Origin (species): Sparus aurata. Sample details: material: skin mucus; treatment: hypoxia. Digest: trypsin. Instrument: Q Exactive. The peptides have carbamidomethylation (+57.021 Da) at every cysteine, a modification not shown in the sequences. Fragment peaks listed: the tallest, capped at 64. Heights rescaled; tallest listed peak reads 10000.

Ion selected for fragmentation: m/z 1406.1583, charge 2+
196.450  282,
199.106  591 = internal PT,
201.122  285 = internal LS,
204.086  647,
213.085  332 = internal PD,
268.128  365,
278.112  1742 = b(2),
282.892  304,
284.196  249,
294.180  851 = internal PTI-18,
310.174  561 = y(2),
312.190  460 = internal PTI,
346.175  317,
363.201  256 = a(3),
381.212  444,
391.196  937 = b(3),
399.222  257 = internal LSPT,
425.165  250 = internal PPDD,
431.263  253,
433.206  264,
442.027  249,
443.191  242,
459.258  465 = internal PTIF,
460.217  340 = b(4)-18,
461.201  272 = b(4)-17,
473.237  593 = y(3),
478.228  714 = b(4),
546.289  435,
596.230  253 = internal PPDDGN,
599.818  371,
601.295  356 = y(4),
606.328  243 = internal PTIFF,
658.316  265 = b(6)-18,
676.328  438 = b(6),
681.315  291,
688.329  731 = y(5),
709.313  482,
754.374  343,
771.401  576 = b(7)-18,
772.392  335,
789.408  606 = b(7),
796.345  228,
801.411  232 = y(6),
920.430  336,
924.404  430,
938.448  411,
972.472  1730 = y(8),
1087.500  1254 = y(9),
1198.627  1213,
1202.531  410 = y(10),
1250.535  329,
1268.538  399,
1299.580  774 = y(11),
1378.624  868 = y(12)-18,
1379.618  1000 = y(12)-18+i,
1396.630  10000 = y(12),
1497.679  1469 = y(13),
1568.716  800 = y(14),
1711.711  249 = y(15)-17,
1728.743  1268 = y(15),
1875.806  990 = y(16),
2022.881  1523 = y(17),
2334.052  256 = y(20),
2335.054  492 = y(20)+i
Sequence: YNLSPTIFFCATPPDDGNLSQYYK (firm)
PTMs: only the fixed ones; Theoretical neutral mass: 2810.2898 Da; Share of listed intensity explained: 79%; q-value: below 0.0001; From protein: Sorbitol dehydrogenase (SORD, A0A671VAM2); Location: 107-130; Residues whose order the peaks leave open: Y1-N2, P5-T6, G17-N18, Y23-K24